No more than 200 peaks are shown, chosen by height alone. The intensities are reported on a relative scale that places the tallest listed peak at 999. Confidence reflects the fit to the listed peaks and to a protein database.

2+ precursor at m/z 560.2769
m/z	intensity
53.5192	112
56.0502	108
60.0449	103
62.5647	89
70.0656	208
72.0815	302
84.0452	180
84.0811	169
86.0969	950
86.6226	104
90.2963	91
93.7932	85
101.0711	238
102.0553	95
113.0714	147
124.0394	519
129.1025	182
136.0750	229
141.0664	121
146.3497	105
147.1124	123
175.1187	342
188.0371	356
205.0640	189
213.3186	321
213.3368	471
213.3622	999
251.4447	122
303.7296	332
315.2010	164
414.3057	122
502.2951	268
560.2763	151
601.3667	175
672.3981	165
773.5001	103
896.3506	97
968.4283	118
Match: GM[+15.9949]DQAVLVDR (high)
Formula: C45H78N14O17S
Bonds covered: 5 of 9
Protein: 16S rRNA G966 N2-methylase RsmD (RsmD) (FTRO_0030370, A0A3F3H257)
Residues: 63-72
Taxon: Fructobacillus tropaeoli
Fragment ions: 175.1187 [y(1)] | 502.2951 [y(4)] | 601.3667 [y(5)] | 672.3981 [y(6)] | 205.0640 [b(2)] | 141.0664 [b(2)-64] | 560.2763 [parent^2] | 72.0815 [immonium V] | 84.0452 [immonium Q-17] | 86.0969 [immonium L/I] | 101.0711 [immonium Q]

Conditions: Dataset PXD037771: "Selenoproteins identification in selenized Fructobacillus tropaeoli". This sample is of Fructobacillus tropaeoli origin. Sample conditions: strain: CRL 2034; material: cell-free extract; medium: MRSf; time: 24 h growth; extract: size-exclusion chromatography selenium peak fraction, trypsin digest. The proteins had been digested by trypsin. For these measurements the instrument was Q Exactive HF and fragmentation was done by HCD.